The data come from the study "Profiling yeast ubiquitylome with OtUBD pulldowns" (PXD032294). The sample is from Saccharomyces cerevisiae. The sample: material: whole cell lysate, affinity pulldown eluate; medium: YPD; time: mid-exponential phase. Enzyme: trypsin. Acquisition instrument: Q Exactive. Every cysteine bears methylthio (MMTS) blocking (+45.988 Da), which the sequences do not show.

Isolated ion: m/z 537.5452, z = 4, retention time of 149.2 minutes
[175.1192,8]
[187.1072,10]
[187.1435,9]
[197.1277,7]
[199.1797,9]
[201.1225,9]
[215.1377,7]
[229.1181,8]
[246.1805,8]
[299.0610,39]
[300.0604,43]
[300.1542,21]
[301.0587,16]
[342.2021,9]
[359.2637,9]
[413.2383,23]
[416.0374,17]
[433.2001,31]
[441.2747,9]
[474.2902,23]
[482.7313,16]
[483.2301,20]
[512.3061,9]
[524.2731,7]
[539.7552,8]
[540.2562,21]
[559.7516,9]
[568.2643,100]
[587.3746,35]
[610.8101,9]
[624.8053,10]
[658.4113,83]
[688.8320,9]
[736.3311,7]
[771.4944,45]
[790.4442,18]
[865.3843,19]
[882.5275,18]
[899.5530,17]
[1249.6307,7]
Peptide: HNNRDVEVNGLQIALDLVK
Reliability: 0.99
Bond coverage: 11 of 18; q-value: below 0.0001; Source protein: Exportin-1 (CRM1, P30822); Protein positions: 895-913; Species: Saccharomyces cerevisiae
Interpreted peaks:
internal VE-CO 201.12
internal VE 229.12
y2 246.18
internal ALD 300.15
internal LDL 342.20
y3 359.26
internal IALD 413.24
b7++ 433.20
y8-H2O++ 441.27
y4 474.29
b8++ 482.73
b8++ isotope 483.23
b9++ 539.76
b10-NH3++ 559.75
b10++ 568.26
y5 587.37
b11++ 624.81
y6 658.41
b12++ 688.83
y7 771.49
b7 865.38
y8-NH3 882.53
y8 899.55